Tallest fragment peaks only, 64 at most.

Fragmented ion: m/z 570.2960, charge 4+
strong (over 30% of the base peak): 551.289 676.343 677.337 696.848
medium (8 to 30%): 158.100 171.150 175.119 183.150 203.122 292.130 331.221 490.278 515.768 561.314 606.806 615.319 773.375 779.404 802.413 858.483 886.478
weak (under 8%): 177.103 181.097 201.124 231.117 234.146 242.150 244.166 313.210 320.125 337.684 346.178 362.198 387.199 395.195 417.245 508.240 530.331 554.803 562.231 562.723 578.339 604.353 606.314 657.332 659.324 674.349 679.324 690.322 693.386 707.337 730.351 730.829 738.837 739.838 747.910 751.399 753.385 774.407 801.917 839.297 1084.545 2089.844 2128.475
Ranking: {"RVSFADPIYQAGLADDIDRR": 0.99}
Elemental formula: C99H156N30O32; Monoisotopic mass: 2277.1502 Da; Precursor mass error: +2.1 ppm; Share of listed intensity explained: 64%; Cleavages seen: 12 of 19; Protein match: Telomere-associated protein RIF1 (RIF1, Q5UIP0); Position in protein: 2203-2222; Taxon: Homo sapiens
Peak labels: 175.119 is y1 | 331.221 is y2 | 337.684 is y5^2 | 395.195 is y6^2 | 515.768 is y9^2 | 551.289 is y10^2 | 615.319 is y11^2 | 696.848 is y12^2 | 753.385 is y13^2 | 801.917 is y14^2 | 490.278 is b4 | 561.314 is b5 | 676.343 is b6 | 387.199 is b7^2 | 886.478 is b8 | 313.210 is y2-H2O | 657.332 is y5-NH3 | 1084.545 is y10-NH3 | 606.314 is y11-H2O^2 | 606.806 is y11-NH3^2 | 659.324 is b6-NH3 | 858.483 is a8 | 242.150 is int. AGL | 292.130 is int. YQ

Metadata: Organism: Homo sapiens. Experimental condition: treatment: SP1 motif DNA; method: label-free. The protease used was trypsin. Method used for fragmentation: HCD.